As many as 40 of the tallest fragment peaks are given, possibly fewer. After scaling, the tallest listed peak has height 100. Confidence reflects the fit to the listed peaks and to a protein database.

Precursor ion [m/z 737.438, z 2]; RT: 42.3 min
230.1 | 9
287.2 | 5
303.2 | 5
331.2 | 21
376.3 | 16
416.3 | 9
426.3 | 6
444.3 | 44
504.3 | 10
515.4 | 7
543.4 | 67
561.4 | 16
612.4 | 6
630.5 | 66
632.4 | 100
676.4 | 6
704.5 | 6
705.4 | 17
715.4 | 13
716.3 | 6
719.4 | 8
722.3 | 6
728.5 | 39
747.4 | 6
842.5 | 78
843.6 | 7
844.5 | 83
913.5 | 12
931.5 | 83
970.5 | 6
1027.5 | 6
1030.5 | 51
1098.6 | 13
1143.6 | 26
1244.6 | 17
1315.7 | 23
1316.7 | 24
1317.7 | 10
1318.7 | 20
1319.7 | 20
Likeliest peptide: (+229.16)-TIVSPDAGGAK(+229.16) (confident)
Modifications: a TMT 6/10/11-plex tag on the N-terminus and a TMT 6/10/11-plex tag on K11
Formula: C59[13C]8H114N14[15N]2O20
Monoisotopic mass: 1472.8604 Da
Precursor neutral mass: 1472.861 Da
Ion assignments:
376.3: y1
504.3: y3
561.4: y4
632.4: y5
747.4: y6
844.5: y7
931.5: y8
1030.5: y9
1143.6: y10
331.2: b1
444.3: b2
543.4: b3
630.5: b4
842.5: b6
913.5: b7
970.5: b8
1027.5: b9
1098.6: b10
426.3: b2-H2O
612.4: b4-H2O
303.2: a1
416.3: a2
515.4: a3
728.5: precursor-H2O^2+
843.6: b6 13C

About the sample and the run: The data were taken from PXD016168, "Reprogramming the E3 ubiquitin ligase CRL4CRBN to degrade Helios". Sample source (organism): Homo sapiens. Recorded for this sample: run type: fraction series; strain: Jurkat; material: cells; health: T-cell acute lymphoblastic leukemia cell line; time: 4 hours; tmt channels: vehicle (DMSO) x3, ALV1 1 µM, ALV2 1 µM; fraction: 1. Cleaved with trypsin. Instrument used: Orbitrap Fusion Lumos. Fragmentation used: CID. MS2 resolution: low (0.5 m/z tolerance).